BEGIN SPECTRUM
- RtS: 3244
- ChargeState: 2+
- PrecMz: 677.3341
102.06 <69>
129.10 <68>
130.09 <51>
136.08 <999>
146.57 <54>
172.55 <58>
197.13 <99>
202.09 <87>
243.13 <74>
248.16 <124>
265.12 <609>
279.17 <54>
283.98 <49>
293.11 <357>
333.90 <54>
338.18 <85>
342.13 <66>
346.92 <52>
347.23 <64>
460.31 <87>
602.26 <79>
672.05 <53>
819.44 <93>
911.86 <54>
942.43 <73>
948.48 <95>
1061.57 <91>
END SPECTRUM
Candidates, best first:
  YELEETEIVTK: near certain, 99%
Modified residues: none; Elemental formula: C60H96N12O23; Precursor mass error: -12.9 ppm; From protein: Caldesmon 1 (CALD1, A0ABI7WYJ1); Organism: Felis catus; Precursor neutral mass: 1352.654 Da; Order not fixed by the main ion series: Y1-E2, E5-E7, T10-K11
Peaks accounted for: 102.06 is Imm-E | 129.10 is y1-H2O | 130.09 is y1-NH3 | 136.08 is Imm-Y | 243.13 is EL internal | 248.16 is y2 | 265.12 is a2 | 293.11 is b2 | 347.23 is y3 | 460.31 is y4 | 819.44 is y7 | 948.48 is y8 | 1061.57 is y9

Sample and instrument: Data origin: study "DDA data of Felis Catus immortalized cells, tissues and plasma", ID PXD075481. Origin (species): Felis catus. Conditions of this sample: material: brain tissue; health: healthy. The enzyme used for digestion was trypsin. Fragmentation: HCD; instrument: Q Exactive HF.